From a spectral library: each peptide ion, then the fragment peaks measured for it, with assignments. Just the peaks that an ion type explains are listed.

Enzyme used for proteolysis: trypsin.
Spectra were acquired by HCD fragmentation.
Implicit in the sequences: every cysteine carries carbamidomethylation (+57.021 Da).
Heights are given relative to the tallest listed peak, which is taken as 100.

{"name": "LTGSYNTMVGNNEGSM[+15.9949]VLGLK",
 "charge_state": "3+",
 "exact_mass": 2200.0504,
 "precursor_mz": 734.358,
 "peaks": [[104.05,18,"imm M"],[129.10,15,"y1-H2O"],[130.09,17,"y1-NH3"],[136.08,15,"imm Y"],[147.11,32,"y1"],[172.07,10,"internal-GN"],[187.14,34,"a2"],[215.14,22,"b2"],[216.10,15,"internal-NT"],[226.08,11,"internal-NE-H2O"],[244.09,12,"internal-NE"],[254.15,8,"b3-H2O"],[260.20,11,"y2"],[278.11,8,"internal-YN"],[317.22,70,"y3"],[347.14,8,"internal-NTM"],[379.16,8,"internal-YNT"],[391.16,8,"internal-GSM[+15.9949]V"],[415.16,7,"internal-GNNE"],[430.30,48,"y4"],[504.25,9,"b5-H2O"],[529.37,19,"y5"],[612.41,9,"y6-CH4SO"],[636.30,8,"b6"],[676.40,13,"y6"],[699.44,11,"y7-CH4SO"],[719.34,21,"b7-H2O"],[737.35,10,"b7"],[756.46,65,"y8-CH4SO"],[763.44,15,"y7"],[820.46,100,"y8"],[850.38,17,"b8-H2O"],[868.39,11,"b8"],[885.50,15,"y9-CH4SO"],[949.51,20,"y9"],[999.55,8,"y10-CH4SO"],[1063.55,13,"y10"],[1170.61,12,"y12-CH4SO"],[1217.58,26,"y12-NH3"],[1234.61,17,"y12"]]}
Probability: 0.90
Runners-up: LTGSYNTMVGNNEGSM[+15.9949]VLGIK (prob. 0.05)

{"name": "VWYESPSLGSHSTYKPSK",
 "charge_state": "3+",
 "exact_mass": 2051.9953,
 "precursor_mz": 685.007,
 "peaks": [[102.06,12,"imm E"],[110.07,46,"imm H"],[129.10,65,"y1-H2O"],[136.08,53,"imm Y"],[147.11,47,"y1"],[157.10,14,"y3-H2O^2"],[159.09,15,"imm W"],[258.16,73,"a2"],[286.15,48,"b2"],[313.19,30,"y3-H2O"],[331.20,100,"y3"],[442.23,14,"internal-PSLGS"],[459.29,12,"y4"],[694.86,61,"y13^2"],[738.38,51,"y14^2"],[793.89,15,"y15-H2O^2"],[802.90,14,"y15^2"],[803.40,15,"y15^2 isotope"],[810.44,15,"y7"],[884.43,40,"y16^2"],[1091.54,15,"y10"],[1092.54,17,"y10 isotope"],[1388.72,16,"y13"]]}
Probability: 0.99

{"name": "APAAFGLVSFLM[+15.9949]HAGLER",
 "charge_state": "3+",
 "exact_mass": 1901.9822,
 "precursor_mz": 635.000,
 "peaks": [[110.07,9,"imm H"],[120.08,86,"imm F"],[141.10,72,"a2"],[169.10,100,"b2"],[175.12,38,"y1"],[240.13,78,"b3"],[276.14,25,"internal-AFG"],[311.17,8,"b4"],[318.18,14,"internal-FGL"],[387.20,10,"internal-PAAF"],[474.27,9,"y4"],[545.31,33,"y5"],[682.37,45,"y6"],[765.40,37,"y7-CH4SO"],[829.39,13,"y7"],[878.49,9,"y8-CH4SO"],[942.48,12,"y8"],[1025.55,8,"y9-CH4SO"],[1112.58,32,"y10-CH4SO"],[1176.58,29,"y10"],[1275.65,8,"y11"]]}
Probability: 0.99

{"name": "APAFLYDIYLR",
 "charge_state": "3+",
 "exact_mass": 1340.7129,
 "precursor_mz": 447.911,
 "peaks": [[120.08,39,"imm F"],[136.08,100,"imm Y"],[141.10,9,"a2"],[169.10,10,"b2"],[175.12,41,"y1"],[240.13,13,"b3"],[288.20,35,"y2"],[316.17,28,"internal-PAF"],[387.20,14,"b4"],[429.25,8,"internal-PAFL"],[434.24,8,"y3-NH3"],[451.27,76,"y3"],[564.35,30,"y4"],[679.38,13,"y5"]]}
Probability: 0.99

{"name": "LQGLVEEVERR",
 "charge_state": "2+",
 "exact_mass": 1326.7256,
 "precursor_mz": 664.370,
 "peaks": [[102.06,13,"imm E"],[112.09,13,"imm R-NH3"],[158.09,11,"y1-NH3"],[175.12,100,"y1"],[225.12,19,"b2-NH3"],[242.15,51,"b2"],[299.17,66,"b3"],[331.22,42,"y2"],[543.80,23,"y9^2"],[559.34,14,"y4"],[607.83,22,"y10^2"],[655.37,12,"prec-H2O^2"],[655.86,16,"prec-NH3^2"],[688.38,18,"y5"],[800.39,27,"y6-NH3"],[899.46,19,"y7-NH3"],[916.49,25,"y7"],[1069.56,56,"y9-NH3"],[1086.59,25,"y9"],[1153.63,13,"b10"]]}
Probability: 0.99

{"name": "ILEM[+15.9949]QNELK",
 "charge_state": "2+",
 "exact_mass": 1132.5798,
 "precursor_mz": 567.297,
 "peaks": [[101.07,4,"imm Q"],[102.06,5,"imm E"],[129.10,58,"y1-H2O"],[130.09,18,"y1-NH3"],[147.11,33,"y1"],[199.18,100,"a2"],[227.18,36,"b2"],[260.20,26,"y2"],[354.14,5,"internal-QNE-H2O"],[357.18,4,"internal-NEL"],[371.23,9,"y3-H2O"],[372.15,4,"internal-QNE"],[389.24,8,"y3"],[503.29,20,"y4"],[519.19,10,"internal-EM[+15.9949]QN"],[614.31,15,"y5-NH3"],[631.34,15,"y5"],[714.38,25,"y6-CH4SO"],[778.38,27,"y6"],[843.42,56,"y7-CH4SO"],[889.41,5,"y7-H2O"],[907.42,51,"y7"],[956.51,22,"y8-CH4SO"],[1020.50,22,"y8"]]}
Probability: 0.99